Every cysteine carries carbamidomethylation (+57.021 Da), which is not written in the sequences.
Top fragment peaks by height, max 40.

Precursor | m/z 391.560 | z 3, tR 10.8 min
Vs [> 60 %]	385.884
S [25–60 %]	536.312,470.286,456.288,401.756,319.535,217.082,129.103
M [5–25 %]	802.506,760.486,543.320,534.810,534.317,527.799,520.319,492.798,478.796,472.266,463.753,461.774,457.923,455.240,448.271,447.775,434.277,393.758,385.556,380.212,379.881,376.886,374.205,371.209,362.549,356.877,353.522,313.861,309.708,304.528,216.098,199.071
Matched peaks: prec-NH3^3 = 385.884, b7^2 = 470.286, b6^2 = 401.756, y2-NH3 = 217.082, y8^2 = 536.312, y2-H2O = 216.098, b7-NH3^2 = 461.774, prec-H2O^3 = 385.556, b6 = 802.506, y8-NH3^2 = 527.799, b8^2 = 534.317, y7^2 = 472.266, y7-NH3^2 = 463.753
Candidate peptides: {"TKRFIRHQS": "99%"}
Elemental formula: C51H85N19O13
Monoisotopic mass: 1171.6574 Da
Share of listed intensity explained: 46%
Source protein: 60S ribosomal protein L32 (LOC113505587, A0A7E5WVI9)
Position in protein: 16-24
Organism: Trichoplusia ni
Precursor neutral mass: 1171.658 Da
Specificity: one end was not made by the enzyme
Residues the ladder does not order: R3-R6

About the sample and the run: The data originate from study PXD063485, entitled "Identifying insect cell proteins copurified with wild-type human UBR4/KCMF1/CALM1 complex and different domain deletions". Organism(s): Trichoplusia ni. The sample was digested using Asp-N. Peptides were fragmented with HCD and the spectra were recorded on Orbitrap Exploris 480.